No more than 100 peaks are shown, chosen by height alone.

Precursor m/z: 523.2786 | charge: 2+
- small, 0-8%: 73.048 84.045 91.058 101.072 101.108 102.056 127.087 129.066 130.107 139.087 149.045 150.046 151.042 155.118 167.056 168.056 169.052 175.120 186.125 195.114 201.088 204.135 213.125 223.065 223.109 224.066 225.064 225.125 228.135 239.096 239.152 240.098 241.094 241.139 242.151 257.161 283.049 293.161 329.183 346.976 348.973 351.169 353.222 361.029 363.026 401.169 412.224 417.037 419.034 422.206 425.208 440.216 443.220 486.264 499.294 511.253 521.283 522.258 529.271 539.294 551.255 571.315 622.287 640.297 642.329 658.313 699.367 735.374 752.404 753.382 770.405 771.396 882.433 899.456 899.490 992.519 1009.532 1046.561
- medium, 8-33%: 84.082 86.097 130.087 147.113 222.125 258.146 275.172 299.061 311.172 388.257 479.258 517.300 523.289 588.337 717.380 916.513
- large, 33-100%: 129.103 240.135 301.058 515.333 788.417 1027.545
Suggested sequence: EKAEAELQK - 99%
PTMs: none | Elemental formula: C44H76N12O17 | Calculated monoisotopic mass: 1044.5451 Da | Explained intensity: 60% | Bond coverage: 8 of 8 | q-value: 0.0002 | Order taken from the database: none
Explained peaks: 84.045 is Imm-E-H2O | 84.082 is Imm-K-NH3 | 86.097 is Imm-L/I | 101.072 is Imm-Q | 101.108 is Imm-K | 102.056 is a1 | 129.103 is y1-H2O | 130.087 is y1-NH3 | 130.107 is y1-H2O+i | 147.113 is y1 | 201.088 is int AE | 240.135 is b2-H2O | 241.139 is b2-H2O+i | 242.151 is int LQ | 257.161 is y2-H2O | 258.146 is b2 | 275.172 is y2 | 311.172 is b3-H2O | 329.183 is b3 | 388.257 is y3 | 401.169 is int AEAE | 440.216 is b4-H2O | 499.294 is y4-H2O | 511.253 is b5-H2O | 517.300 is y4 | 571.315 is y5-NH3 | 588.337 is y5 | 640.297 is b6-H2O | 658.313 is b6 | 699.367 is y6-H2O | 717.380 is y6 | 753.382 is b7-H2O | 770.405 is y7-H2O | 771.396 is b7 | 788.417 is y7 | 899.456 is b8 | 899.490 is y8-NH3 | 916.513 is y8

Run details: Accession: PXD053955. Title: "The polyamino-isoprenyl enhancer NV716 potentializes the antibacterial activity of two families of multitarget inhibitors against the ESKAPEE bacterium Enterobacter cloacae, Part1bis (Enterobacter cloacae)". The material is from Enterobacter cloacae. The sample: strain: ATCC 23355; material: cell lysate; extract: streptavidin enrichment of click-labelled proteins. The proteins had been digested by trypsin. The instrument was Q Exactive Plus. Peaks come from MaxQuant's processed lists, in which most multiply charged fragments are given as 1+.